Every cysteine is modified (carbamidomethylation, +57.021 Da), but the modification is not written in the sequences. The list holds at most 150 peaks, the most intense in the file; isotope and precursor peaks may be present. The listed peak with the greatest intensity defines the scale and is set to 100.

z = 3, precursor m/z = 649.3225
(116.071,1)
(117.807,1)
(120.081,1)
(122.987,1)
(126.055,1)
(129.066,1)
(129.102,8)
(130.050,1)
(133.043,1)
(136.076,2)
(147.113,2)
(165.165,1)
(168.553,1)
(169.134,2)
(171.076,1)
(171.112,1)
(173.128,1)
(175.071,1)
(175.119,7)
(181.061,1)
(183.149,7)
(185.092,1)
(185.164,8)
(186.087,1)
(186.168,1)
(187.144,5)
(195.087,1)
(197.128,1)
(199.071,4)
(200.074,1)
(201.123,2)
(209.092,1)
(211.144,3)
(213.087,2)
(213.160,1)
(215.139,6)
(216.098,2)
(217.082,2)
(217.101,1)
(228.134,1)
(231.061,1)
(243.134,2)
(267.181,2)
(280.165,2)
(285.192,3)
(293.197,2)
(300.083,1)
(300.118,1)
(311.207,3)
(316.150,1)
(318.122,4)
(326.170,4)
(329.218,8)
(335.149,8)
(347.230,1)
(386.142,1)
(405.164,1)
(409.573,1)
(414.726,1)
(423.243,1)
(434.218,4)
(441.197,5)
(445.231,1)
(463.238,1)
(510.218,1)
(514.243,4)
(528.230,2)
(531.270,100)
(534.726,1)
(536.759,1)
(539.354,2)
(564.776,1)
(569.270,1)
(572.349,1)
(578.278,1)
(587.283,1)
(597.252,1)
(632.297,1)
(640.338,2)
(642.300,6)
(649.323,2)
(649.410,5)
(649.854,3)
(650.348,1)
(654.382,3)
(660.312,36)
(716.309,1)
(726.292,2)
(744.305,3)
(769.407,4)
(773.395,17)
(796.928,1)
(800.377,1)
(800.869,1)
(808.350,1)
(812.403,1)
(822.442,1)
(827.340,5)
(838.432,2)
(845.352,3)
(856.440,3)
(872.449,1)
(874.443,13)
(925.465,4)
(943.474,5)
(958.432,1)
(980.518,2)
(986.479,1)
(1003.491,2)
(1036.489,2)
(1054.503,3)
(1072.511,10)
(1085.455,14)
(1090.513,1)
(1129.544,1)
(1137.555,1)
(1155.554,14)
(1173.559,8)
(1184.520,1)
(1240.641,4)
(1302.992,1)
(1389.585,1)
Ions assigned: 133.043: imm C(cam), 169.134: int. VP-CO, 173.128: int. TV-CO, 175.071: int. SS, 175.119: y1, 183.149: int. PI-CO, 187.144: int. TL-CO, 197.128: int. VP, 199.071: int. SE-H2O, 200.074: int. SE-H2O 13C, 201.123: int. TV, 211.144: int. PI, 215.139: int. TL, 217.082: int. SE, 231.061: int. DD, 243.134: int. LE, 311.207: b3-H2O, 318.122: y2-NH3, 326.170: int. PID, 329.218: b3, 335.149: y2, 434.218: y3, 441.197: int. PIDD, 463.238: b9-H2O^2+, 514.243: y4-NH3, 528.230: int. PIDDS, 531.270: y4, 536.759: b10^2+, 539.354: b5, 578.278: b11-H2O^2+, 587.283: b11^2+, 642.300: y5-H2O, 649.323: precursor^3+, 654.382: b6, 660.312: y5, 769.407: b7, 773.395: y6, 838.432: b8-H2O, 856.440: b8, 874.443: y7, 925.465: b9-H2O, 943.474: b9, 1003.491: y8, 1054.503: b10-H2O, 1072.511: b10, 1090.513: y9, 1155.554: b11-H2O, 1173.559: b11, 1389.585: y12-H2O
Peptide: KTVPIDDSSETLEPVCR - firm, 99%
Modifications: only the fixed ones | Theoretical neutral mass: 1944.9463 Da | Bonds covered: 13 of 16 | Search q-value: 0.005 | Protein match: Ubiquitin carboxyl-terminal hydrolase 16 (USP16, Q9Y5T5) | Location: 9-25

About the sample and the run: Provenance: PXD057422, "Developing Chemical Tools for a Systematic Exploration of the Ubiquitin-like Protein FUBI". Sample source (organism): Homo sapiens. Sample conditions: strain: HEK293T; material: cell lysate pulldown; extract: neutravidin affinity pulldown. The digesting enzyme was trypsin. Instrument of acquisition: Orbitrap Exploris 480. Fragments with a clear isotope pattern were recalculated as singly charged ions.